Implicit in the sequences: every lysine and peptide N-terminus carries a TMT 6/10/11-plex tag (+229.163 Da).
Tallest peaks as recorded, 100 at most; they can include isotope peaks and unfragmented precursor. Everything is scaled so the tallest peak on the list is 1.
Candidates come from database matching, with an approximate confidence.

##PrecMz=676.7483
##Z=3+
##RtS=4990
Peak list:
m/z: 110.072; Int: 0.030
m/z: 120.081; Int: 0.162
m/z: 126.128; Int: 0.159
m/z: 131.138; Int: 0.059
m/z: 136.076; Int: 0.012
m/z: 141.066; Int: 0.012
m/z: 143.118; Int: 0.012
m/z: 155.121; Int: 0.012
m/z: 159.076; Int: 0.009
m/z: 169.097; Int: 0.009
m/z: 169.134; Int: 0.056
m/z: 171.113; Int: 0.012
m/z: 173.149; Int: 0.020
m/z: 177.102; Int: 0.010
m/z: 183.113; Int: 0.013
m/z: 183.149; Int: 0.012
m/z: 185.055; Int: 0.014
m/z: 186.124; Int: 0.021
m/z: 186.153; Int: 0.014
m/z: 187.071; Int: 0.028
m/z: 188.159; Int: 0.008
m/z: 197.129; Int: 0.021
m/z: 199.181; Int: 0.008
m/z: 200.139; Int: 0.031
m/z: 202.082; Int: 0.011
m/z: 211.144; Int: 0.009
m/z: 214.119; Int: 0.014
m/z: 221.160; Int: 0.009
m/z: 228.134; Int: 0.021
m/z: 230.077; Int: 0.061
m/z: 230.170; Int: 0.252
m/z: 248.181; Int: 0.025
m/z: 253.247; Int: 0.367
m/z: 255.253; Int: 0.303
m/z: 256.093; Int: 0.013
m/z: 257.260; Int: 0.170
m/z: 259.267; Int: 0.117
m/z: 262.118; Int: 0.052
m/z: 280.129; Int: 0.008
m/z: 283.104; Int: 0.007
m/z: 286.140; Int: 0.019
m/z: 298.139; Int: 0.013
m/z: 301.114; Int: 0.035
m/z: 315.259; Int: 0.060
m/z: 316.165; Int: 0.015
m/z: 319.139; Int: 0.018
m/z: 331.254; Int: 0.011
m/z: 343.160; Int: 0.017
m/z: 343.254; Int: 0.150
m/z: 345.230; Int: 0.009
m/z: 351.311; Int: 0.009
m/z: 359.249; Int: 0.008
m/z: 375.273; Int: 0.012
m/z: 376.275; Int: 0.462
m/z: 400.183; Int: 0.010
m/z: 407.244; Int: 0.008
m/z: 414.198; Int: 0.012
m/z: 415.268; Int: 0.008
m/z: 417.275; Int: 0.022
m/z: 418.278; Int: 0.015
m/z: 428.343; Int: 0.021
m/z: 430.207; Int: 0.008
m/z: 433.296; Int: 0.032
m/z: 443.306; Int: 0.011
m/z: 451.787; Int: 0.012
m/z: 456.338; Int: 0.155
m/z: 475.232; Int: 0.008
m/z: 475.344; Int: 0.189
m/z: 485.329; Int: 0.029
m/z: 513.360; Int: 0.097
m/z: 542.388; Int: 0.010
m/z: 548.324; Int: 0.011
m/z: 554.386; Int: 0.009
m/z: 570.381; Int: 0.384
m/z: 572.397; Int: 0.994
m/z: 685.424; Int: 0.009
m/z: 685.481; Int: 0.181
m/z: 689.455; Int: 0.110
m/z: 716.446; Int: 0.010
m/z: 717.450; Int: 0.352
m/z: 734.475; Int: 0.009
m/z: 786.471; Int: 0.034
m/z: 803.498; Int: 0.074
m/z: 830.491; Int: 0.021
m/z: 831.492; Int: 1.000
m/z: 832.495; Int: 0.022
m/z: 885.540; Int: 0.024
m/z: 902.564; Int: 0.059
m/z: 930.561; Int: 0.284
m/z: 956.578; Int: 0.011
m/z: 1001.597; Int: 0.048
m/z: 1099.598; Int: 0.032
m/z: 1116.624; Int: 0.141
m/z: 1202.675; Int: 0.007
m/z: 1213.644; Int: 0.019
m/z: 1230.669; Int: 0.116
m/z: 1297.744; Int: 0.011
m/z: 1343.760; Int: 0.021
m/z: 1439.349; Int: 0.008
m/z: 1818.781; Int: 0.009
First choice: LIGGFNVADNIIPVK
ID confidence: 0.99
Mods: only the fixed ones
Calculated mass: 2027.2185 Da
Error: +2.3 ppm
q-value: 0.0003
Annotated peaks: 120.081 -> Imm-F; 126.128 -> tag reporter; 131.138 -> tag reporter; 143.118 -> int. IG-CO; 159.076 -> int. AD-CO; 169.134 -> int. PV-CO; 171.113 -> int. IG; 183.149 -> int. IP-CO; 186.124 -> int. NV-CO; 187.071 -> int. AD; 197.129 -> int. PV; 200.139 -> int. NI-CO; 202.082 -> int. DN-CO; 211.144 -> int. IP; 214.119 -> int. NV; 228.134 -> int. NI; 230.077 -> int. DN; 230.170 -> whole tag; 262.118 -> int. FN; 286.140 -> int. VAD; 301.114 -> int. ADN; 315.259 -> a1; 319.139 -> int. GFN; 343.160 -> int. DNI; 343.254 -> b1; 359.249 -> y1-NH3; 376.275 -> y1; 400.183 -> int. NVAD; 414.198 -> int. ADNI; 428.343 -> a2; 456.338 -> b2; 475.344 -> y2; 513.360 -> b3; 542.388 -> a4; 554.386 -> y3-H2O; 570.381 -> b4; 572.397 -> y3; 685.481 -> y4; 689.455 -> a5; 717.450 -> b5; 803.498 -> a6; 831.492 -> b6; 832.495 -> b6 13C; 902.564 -> a7; 930.561 -> b7; 1001.597 -> b8; 1099.598 -> b9-NH3; 1116.624 -> b9; 1202.675 -> a10; 1213.644 -> b10-NH3; 1230.669 -> b10; 1343.760 -> b11

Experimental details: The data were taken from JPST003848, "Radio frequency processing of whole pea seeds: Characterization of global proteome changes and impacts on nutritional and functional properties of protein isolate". Sample from Lathyrus oleraceus subsp. oleraceus. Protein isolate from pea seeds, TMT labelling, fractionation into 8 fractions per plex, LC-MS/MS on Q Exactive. The sample: material: seed protein isolate. Enzymatic digestion was performed using trypsin. Acquisition was done on Q Exactive.